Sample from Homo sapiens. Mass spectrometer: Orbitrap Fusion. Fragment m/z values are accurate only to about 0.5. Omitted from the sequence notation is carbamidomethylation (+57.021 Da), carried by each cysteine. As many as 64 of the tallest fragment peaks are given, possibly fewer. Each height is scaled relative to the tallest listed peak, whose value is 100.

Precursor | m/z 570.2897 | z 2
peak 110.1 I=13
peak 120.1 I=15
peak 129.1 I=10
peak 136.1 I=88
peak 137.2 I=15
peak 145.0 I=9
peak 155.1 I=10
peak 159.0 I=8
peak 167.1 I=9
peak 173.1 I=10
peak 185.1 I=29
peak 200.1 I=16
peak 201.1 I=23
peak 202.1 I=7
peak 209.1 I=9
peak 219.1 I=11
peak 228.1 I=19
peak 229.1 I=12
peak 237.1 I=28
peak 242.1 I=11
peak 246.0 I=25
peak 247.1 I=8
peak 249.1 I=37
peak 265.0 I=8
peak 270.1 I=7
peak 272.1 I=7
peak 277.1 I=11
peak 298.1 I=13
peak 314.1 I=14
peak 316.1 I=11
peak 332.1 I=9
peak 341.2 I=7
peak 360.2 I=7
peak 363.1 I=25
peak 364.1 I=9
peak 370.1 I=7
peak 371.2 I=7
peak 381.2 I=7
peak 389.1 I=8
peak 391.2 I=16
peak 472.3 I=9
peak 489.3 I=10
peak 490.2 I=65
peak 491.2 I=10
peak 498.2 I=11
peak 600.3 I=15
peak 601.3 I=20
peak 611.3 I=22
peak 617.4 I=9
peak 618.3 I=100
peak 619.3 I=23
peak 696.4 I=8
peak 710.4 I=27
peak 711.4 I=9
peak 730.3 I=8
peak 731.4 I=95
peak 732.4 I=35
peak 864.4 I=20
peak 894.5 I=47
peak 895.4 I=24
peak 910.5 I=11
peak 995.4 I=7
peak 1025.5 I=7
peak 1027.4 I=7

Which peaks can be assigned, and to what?
120.1: imm F
136.1: imm Y
145.0: b2+
167.1: y1-H2O+
185.1: y1+
228.1: b3-H2O+
246.0: b3+
314.1: y2-H2O+
332.1: y2+
381.2: a4+
391.2: b4-H2O+
472.3: y4-H2O+
490.2: y4+
491.2: y4+ isotope
498.2: y8++
600.3: y5-H2O+
601.3: y5-NH3+
618.3: y5+
619.3: y5+ isotope
731.4: y6+
732.4: y6+ isotope
894.5: y7+
895.4: y7+ isotope
995.4: y8+

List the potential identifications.
SGTYLQGTFR(+10) (0.99)

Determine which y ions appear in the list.
y1, y2, y4, y5, y6, y7 and y8.

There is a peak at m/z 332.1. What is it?
What appears at m/z 332.1 is y2+, namely the last 2 residues (FR), charge 1+.